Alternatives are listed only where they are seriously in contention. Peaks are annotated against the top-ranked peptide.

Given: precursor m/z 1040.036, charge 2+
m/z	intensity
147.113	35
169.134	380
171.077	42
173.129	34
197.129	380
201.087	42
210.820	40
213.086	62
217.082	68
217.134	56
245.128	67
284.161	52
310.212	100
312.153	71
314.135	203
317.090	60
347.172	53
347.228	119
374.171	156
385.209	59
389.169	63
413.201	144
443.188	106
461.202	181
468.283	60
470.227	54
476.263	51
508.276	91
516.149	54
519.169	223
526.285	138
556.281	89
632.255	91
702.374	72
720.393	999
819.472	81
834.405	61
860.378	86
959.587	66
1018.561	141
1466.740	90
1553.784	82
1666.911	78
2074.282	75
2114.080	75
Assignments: {"y6": 720.393, "internal PV": 197.129, "internal PV-CO": 169.134, "b3": 314.135, "internal PFES": 461.202, "internal PFE": 374.171, "b4": 413.201, "y9": 1018.561, "b5": 526.285, "y3": 347.228, "internal PVL": 310.212, "b5-H2O": 508.276, "y13": 1466.740, "y14": 1553.784, "y7": 819.472, "y6-H2O": 702.374, "internal DPV": 312.153, "b2": 217.082, "internal PF": 245.128, "internal STEA": 389.169, "internal DP": 213.086, "a4": 385.209, "internal PF-CO": 217.134, "internal FAQ": 347.172, "y4": 476.263, "internal EA": 201.087, "y1": 147.113}
Putative peptide: TDPVLSTEAFAQVPFESIK, 99%
Chemical formula: C95H147N21O31
Theoretical neutral mass: 2078.0572 Da
Intensity explained: 75%
Cleavages seen: 11 of 18
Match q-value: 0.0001
Source protein: Phenylalanine--tRNA ligase alpha subunit (MMYC01_207074, A0A175VVS0)
Location: 23-41
Measured neutral mass: 2078.057 Da
Residues whose order the peaks leave open: T1-D2, T7-F10, A11-Q12, P14-F15, S17-I18

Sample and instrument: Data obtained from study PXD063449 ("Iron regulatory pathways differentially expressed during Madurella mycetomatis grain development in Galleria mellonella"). Organism of origin: Madurella mycetomatis. Recorded for this sample: strain: MM55; material: mycelia; treatment: iron limitation; time: 7 days; medium: iron-deplete yeast nitrogen base with glucose and glutamine, pH 6.5; extract: SDS lysate, FASP tryptic digest. Digestion: trypsin. Precursors were fragmented using HCD; instrument: Q Exactive.